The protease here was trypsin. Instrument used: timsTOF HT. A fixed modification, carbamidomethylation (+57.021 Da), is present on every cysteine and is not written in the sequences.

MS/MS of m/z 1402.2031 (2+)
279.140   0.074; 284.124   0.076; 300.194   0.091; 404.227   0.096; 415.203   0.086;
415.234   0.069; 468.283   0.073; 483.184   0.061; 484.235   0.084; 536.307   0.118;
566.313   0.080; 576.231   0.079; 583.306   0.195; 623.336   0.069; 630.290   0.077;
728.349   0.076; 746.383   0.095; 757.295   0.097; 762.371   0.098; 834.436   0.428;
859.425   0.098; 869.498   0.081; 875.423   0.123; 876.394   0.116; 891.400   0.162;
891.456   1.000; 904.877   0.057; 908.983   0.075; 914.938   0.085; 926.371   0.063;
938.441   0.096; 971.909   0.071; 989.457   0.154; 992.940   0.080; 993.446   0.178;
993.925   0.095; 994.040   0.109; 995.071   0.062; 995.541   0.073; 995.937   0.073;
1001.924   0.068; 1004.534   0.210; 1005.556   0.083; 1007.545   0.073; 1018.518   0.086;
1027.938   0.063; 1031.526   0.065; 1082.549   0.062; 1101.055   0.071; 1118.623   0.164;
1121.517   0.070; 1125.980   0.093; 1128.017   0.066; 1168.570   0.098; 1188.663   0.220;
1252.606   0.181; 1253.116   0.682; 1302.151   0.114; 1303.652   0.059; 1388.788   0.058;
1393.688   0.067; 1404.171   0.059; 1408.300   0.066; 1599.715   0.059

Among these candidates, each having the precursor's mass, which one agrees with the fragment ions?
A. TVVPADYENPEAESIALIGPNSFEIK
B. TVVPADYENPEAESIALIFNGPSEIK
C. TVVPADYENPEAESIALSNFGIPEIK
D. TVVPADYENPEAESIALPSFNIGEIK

Choose A, TVVPADYENPEAESIALIGPNSFEIK. Matched ions (b and y): 16 for A, 13 for B, 12 for C and 12 for D.

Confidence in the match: near certain, 99%
Peak labels: 891.456 -> y8 | 834.436 -> y7 | 1188.663 -> y11 | 1004.534 -> y9 | 583.306 -> b6 | 1252.606 -> y23++ | 989.457 -> b9 | 875.423 -> b8 | 536.307 -> y4 | 1302.151 -> y24++ | 1168.570 -> y21++ | 746.383 -> b7 | 300.194 -> b3 | 576.231 -> int PADYE | 284.124 -> int PAD | 728.349 -> b7-H2O | 468.283 -> b5 | 623.336 -> y5 | 1393.688 -> parent-NH3++ | 1388.788 -> y13